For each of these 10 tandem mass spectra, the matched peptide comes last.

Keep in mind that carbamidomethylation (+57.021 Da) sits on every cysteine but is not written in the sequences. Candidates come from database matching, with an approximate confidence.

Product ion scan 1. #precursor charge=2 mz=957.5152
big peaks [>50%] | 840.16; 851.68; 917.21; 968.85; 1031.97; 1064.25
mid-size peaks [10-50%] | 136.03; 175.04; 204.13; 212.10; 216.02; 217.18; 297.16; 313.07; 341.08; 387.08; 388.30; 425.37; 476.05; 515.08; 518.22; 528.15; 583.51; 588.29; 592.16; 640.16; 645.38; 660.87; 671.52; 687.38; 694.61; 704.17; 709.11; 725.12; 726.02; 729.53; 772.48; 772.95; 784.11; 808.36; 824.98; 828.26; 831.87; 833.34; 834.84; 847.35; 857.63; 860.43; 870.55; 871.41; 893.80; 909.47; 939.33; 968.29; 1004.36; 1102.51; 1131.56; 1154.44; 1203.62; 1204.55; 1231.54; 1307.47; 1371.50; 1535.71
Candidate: VMPNTPATVGVGMSAIALGK (90%)
Fragment assignments: 204.13 (y2) | 388.30 (y4) | 515.08 (a5) | 640.16 (b6) | 847.35 (y9) | 968.29 (b10) | 1102.51 (y12) | 1203.62 (y13) | 1204.55 (y13 iso1) | 1371.50 (y15)

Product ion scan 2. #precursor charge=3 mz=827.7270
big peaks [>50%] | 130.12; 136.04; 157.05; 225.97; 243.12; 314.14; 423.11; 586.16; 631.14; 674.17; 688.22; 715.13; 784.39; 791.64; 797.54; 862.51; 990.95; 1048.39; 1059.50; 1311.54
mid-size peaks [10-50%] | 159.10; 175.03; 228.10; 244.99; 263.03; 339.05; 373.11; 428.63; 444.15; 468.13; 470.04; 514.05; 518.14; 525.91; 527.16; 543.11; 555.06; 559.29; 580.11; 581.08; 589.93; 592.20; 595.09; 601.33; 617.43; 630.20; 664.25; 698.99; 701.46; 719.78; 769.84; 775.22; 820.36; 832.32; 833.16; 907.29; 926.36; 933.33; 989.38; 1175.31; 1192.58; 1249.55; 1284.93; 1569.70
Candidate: AIELNPQFAWSYQNMGHAFEK (90%)
Fragment assignments: 136.04 (immonium Y) | 157.05 (a2) | 159.10 (immonium W) | 314.14 (b3) | 423.11 (y3) | 586.16 (b10++) | 631.14 (y5) | 688.22 (y6) | 832.32 (b14++) | 926.36 (b16++) | 933.33 (y8) | 1311.54 (y11)

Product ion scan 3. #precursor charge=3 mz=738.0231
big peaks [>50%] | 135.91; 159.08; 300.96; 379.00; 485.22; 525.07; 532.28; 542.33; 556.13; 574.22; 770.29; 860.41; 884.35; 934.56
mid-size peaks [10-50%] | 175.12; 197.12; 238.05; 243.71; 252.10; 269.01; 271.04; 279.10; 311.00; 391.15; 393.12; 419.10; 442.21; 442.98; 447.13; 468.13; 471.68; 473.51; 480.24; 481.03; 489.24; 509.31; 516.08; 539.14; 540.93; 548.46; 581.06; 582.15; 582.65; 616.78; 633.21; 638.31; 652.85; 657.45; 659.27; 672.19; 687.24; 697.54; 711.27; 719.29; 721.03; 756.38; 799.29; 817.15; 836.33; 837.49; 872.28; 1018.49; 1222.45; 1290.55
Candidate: AGENLGGSDIDNWLVDYFVK (90%)
Fragment assignments: 135.91 (immonium Y) | 159.08 (immonium W) | 393.12 (y3) | 485.22 (b5) | 542.33 (b6) | 556.13 (y4) | 770.29 (y6) | 836.33 (y14++)

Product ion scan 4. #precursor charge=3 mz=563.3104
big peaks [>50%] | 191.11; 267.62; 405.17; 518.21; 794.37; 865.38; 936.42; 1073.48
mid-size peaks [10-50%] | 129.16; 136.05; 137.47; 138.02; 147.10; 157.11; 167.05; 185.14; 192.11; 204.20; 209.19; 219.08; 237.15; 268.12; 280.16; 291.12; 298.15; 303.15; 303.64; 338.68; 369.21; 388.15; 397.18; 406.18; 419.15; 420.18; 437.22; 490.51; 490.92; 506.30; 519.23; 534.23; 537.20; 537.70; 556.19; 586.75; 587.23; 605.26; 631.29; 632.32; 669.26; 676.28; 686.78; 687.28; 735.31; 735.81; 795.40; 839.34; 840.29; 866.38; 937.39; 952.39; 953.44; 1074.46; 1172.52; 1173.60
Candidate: FAPSIVHAAYLINSGK (99%)
Fragment assignments: 136.05 (immonium Y) | 147.10 (y1) | 191.11 (a2) | 204.20 (y2) | 219.08 (b2) | 291.12 (y3) | 388.15 (y4-NH3) | 405.17 (y4) | 406.18 (y4 iso1) | 518.21 (y5) | 519.23 (y5 iso1) | 537.20 (y10++) | 586.75 (y11++) | 631.29 (y6) | 632.32 (y6 iso1) | 687.28 (y13++) | 735.31 (y14++) | 794.37 (y7) | 795.40 (y7 iso1) | 865.38 (y8) | 866.38 (y8 iso1) | 936.42 (y9) | 937.39 (y9 iso1) | 1073.48 (y10) | 1074.46 (y10 iso1) | 1172.52 (y11) | 1173.60 (y11 iso1)

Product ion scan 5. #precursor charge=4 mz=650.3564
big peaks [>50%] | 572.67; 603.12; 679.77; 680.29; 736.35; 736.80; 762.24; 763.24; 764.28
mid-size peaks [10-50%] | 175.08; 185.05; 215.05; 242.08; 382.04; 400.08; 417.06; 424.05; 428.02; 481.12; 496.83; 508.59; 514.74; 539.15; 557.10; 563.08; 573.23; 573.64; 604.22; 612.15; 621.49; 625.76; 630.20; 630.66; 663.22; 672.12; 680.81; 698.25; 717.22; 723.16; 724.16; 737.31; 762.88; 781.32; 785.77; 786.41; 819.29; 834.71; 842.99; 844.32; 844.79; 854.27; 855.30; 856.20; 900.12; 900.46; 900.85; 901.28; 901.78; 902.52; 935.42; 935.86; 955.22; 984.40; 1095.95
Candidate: GAIAPGFDADLVLVDLNNYRPVLR (90%)
Fragment assignments: 175.08 (y1) | 242.08 (b3) | 736.80 (y12++) | 762.88 (y20+++) | 785.77 (y13++) | 842.99 (y14++) | 900.12 (y15++) | 935.42 (y16++)

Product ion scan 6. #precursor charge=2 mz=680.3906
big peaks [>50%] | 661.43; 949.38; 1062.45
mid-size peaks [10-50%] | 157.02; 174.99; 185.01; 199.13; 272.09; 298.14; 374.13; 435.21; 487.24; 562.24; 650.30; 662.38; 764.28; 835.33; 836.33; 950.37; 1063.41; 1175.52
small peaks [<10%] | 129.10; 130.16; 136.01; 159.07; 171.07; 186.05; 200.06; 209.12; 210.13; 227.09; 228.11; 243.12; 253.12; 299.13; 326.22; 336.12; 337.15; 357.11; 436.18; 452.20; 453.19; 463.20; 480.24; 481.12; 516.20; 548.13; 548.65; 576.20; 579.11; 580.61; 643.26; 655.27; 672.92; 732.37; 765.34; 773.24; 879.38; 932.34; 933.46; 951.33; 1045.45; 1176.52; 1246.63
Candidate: IAILNANYIAQR (99%)
Fragment assignments: 136.01 (immonium Y) | 157.02 (a2 or y1-H2O) | 174.99 (y1) | 185.01 (b2) | 298.14 (b3) | 357.11 (y3-NH3) | 374.13 (y3) | 487.24 (y4) | 650.30 (y5) | 764.28 (y6) | 765.34 (y6 iso1) | 835.33 (y7) | 836.33 (y7 iso1) | 932.34 (y8-NH3) | 933.46 (y8-NH3 iso1) | 949.38 (y8) | 950.37 (y8 iso1) | 1045.45 (y9-NH3) | 1062.45 (y9) | 1063.41 (y9 iso1) | 1175.52 (y10) | 1176.52 (y10 iso1) | 1246.63 (y11)

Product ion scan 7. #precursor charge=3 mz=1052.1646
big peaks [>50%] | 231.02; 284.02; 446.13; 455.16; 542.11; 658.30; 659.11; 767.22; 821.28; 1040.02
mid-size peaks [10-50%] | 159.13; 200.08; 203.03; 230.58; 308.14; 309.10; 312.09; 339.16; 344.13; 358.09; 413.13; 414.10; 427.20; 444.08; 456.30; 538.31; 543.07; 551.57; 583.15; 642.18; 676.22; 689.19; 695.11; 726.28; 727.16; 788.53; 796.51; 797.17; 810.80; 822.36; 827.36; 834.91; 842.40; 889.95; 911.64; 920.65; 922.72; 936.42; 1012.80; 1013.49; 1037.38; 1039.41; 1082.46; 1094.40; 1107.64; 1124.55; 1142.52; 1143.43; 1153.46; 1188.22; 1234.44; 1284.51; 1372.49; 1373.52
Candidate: TEIESKPPLFPWEEVGYDTDYPDVEAK (90%)
Fragment assignments: 159.13 (immonium W) | 200.08 (y2-H2O) | 203.03 (a2) | 231.02 (b2) | 344.13 (b3) | 446.13 (y4) | 455.16 (b4-H2O) | 456.30 (b4-H2O iso1) | 658.30 (y6) | 727.16 (y13-H2O++) | 821.28 (y7) | 842.40 (b14++) | 911.64 (b16-H2O++) | 920.65 (b16++) | 936.42 (y8) | 1037.38 (y9) | 1124.55 (b10-H2O) | 1142.52 (b10) | 1143.43 (b10 iso1) | 1234.44 (y21++) | 1372.49 (y12) | 1373.52 (y12 iso1)

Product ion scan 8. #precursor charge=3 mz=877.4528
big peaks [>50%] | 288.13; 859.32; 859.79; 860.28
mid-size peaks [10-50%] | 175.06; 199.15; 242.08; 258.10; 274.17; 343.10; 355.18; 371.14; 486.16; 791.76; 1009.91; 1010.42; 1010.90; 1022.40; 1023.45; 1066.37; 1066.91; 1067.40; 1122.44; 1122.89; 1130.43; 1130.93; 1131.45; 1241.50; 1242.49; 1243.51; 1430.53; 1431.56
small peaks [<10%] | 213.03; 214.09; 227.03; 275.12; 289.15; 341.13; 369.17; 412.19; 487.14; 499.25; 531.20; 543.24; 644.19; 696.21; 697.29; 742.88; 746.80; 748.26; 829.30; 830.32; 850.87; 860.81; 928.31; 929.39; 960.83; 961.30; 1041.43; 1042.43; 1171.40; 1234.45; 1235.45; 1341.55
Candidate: SGLIQIVSDPERTPDSYQIAGDIR (99%)
Fragment assignments: 175.06 (y1) | 258.10 (b3) | 288.13 (y2) | 371.14 (b4) | 499.25 (b5) | 531.20 (y5) | 644.19 (y6) | 746.80 (y13++) | 791.76 (y21+++) | 850.87 (y15-NH3++ or y15-H2O++) | 859.79 (y15++) | 960.83 (y17++) | 1009.91 (y18++) | 1022.40 (y9) | 1023.45 (y9 iso1) | 1041.43 (b19-H2O++) | 1066.91 (y19++) | 1122.44 (b11-NH3 or y20-NH3++) | 1130.93 (y20++) | 1234.45 (y11)

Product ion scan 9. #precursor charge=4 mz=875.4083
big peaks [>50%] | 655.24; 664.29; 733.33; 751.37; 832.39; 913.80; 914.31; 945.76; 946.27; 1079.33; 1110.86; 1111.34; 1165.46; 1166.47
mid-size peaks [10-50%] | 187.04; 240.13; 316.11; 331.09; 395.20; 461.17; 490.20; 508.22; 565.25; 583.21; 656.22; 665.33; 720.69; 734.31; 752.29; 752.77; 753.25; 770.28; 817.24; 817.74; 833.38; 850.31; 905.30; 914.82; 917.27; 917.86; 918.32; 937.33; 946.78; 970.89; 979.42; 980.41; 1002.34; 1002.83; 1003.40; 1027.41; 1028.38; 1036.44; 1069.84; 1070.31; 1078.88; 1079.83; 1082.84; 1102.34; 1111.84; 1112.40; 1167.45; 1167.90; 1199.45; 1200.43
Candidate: VAHSIGVSVEGELGCLGSLETGM(+15.99)GDKEDGHGAEGK (99%)
Fragment assignments: 316.11 (y3-NH3) | 395.20 (b4) | 461.17 (y5) | 490.20 (b10++ or b5-H2O) | 508.22 (b5) | 565.25 (b6) | 583.21 (b12++ or y17+++) | 655.24 (y7) | 656.22 (y7 iso1) | 664.29 (b7) | 665.33 (b7 iso1) | 733.33 (b8-H2O) | 734.31 (b8-H2O iso1) | 751.37 (b8) | 752.77 (y15++) | 770.28 (y8) | 817.24 (y16++) | 832.39 (b9-H2O) | 850.31 (b9) | 917.86 (y18++) | 946.27 (y19++) | 979.42 (b10) | 980.41 (b10 iso1) | 1002.83 (y20++) | 1027.41 (y10) | 1028.38 (y10 iso1) | 1036.44 (b11) | 1082.84 (y21++) | 1111.34 (y22++) | 1165.46 (b12) | 1166.47 (b12 iso1) | 1167.90 (y23++) | 1199.45 (y12)

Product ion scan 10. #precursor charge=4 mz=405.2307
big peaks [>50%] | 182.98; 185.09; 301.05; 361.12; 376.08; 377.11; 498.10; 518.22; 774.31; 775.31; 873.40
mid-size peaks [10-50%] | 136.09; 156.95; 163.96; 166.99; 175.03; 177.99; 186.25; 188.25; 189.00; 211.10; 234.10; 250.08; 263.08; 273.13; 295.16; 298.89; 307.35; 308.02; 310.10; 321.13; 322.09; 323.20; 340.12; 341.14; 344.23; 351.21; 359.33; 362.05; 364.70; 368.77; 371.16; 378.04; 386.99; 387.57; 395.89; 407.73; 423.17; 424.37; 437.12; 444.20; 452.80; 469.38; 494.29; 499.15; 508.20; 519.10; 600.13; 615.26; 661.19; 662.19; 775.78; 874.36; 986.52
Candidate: QVGHLPLVLYHWR (99%)
Fragment assignments: 136.09 (immonium Y) | 175.03 (y1) | 361.12 (y2) | 423.17 (b8++) | 437.12 (y6++) | 498.10 (y3) | 499.15 (y3 iso1) | 518.22 (b5-NH3) | 519.10 (b5-NH3 iso1) | 661.19 (y4) | 774.31 (y5) | 873.40 (y6) | 874.36 (y6 iso1) | 986.52 (y7)

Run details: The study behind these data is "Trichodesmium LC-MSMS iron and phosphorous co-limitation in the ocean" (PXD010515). Sample organism: Trichodesmium erythraeum IMS101. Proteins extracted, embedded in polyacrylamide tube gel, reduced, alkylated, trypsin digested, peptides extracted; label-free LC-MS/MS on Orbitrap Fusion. The sample: strain: IMS101. Proteolysis: trypsin. Measurements were performed with Orbitrap Fusion as the instrument. MS2 resolution: low (0.5 m/z tolerance).